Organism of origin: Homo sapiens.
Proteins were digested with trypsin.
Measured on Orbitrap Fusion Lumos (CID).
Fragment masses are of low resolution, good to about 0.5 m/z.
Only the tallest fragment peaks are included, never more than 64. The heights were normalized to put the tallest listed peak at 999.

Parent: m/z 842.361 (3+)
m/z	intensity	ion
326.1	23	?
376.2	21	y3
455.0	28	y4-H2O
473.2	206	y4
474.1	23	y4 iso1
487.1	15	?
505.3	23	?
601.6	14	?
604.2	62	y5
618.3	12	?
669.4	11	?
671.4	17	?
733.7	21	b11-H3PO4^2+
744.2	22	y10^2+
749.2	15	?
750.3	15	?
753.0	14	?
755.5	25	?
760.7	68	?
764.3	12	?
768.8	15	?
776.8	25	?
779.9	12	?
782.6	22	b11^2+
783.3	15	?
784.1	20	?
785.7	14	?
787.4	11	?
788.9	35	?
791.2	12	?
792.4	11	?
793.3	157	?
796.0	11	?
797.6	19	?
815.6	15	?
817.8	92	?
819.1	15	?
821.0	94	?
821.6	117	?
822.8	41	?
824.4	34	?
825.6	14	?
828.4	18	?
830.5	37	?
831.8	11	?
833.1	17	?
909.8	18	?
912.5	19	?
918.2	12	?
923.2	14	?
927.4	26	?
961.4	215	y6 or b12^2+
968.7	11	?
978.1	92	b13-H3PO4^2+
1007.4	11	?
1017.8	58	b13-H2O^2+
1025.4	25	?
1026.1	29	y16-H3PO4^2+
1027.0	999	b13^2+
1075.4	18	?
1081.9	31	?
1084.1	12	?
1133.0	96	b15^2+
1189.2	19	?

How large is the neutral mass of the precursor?
Take the m/z, subtract 1.00728, multiply what remains by 3, and you get 2524.061 Da.

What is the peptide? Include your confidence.
#1 [TMT6plex]-FSEDSQDS[Phospho]DDEK[TMT6plex]MPDLE 0.90
#2 [TMT6plex]-FSEDS[Phospho]QDSDDEK[TMT6plex]MPDLE 0.05
The peaks do not settle the modification site.

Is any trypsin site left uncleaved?
The enzyme failed to cut after K12, giving a count of 1.

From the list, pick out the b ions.
b11, b13 and b15.

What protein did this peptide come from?
Isoform 4 of Prostaglandin E synthase 3 (PTGES3, Q15185-4), residues 123 to 139.

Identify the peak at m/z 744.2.
The peak at m/z 744.2 comes from y10^2+, that is, the last 10 residues (SDDEKMPDLE), charge 2+.